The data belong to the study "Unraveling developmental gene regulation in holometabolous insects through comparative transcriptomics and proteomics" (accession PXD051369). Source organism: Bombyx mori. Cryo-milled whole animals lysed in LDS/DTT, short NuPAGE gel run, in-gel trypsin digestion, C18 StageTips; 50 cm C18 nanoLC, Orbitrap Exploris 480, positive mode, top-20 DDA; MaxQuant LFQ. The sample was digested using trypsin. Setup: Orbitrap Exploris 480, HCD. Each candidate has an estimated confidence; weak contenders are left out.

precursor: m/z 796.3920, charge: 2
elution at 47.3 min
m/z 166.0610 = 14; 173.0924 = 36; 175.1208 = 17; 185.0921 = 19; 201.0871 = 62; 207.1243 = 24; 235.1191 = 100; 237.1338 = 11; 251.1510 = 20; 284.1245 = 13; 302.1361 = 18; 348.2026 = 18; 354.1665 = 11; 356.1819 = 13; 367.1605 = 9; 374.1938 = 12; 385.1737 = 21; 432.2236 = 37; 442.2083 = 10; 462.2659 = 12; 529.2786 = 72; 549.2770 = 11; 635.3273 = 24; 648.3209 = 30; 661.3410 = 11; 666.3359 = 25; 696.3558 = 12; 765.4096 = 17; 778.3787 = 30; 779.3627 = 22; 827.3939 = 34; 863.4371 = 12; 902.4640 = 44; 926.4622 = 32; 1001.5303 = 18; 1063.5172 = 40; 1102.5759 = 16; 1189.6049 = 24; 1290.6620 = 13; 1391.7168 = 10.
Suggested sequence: AETTSTVHVHPHLY
Match confidence: good, 90%
Chemical formula: C71H106N20O22
Monoisotopic mass: 1590.7791 Da
Precursor mass error: -6.0 ppm
Share of listed intensity explained: 75%
Backbone bonds with an ion: 10 of 13
Observed mass: 1590.769 Da
What each peak is: 173.09 is a2; 201.09 is b2; 207.12 is int. HP-CO; 235.12 is int. HP; 237.13 is int. VH; 251.15 is int. HL; 284.12 is b3-H2O; 302.14 is b3; 348.20 is int. PHL; 374.19 is int. HVH; 385.17 is b4-H2O; 432.22 is y3; 529.28 is y4; 666.34 is y5; 696.36 is y12 2+; 765.41 is y6; 827.39 is b8; 902.46 is y7; 926.46 is b9; 1001.53 is y8; 1063.52 is b10; 1102.58 is y9; 1189.60 is y10; 1290.66 is y11; 1391.72 is y12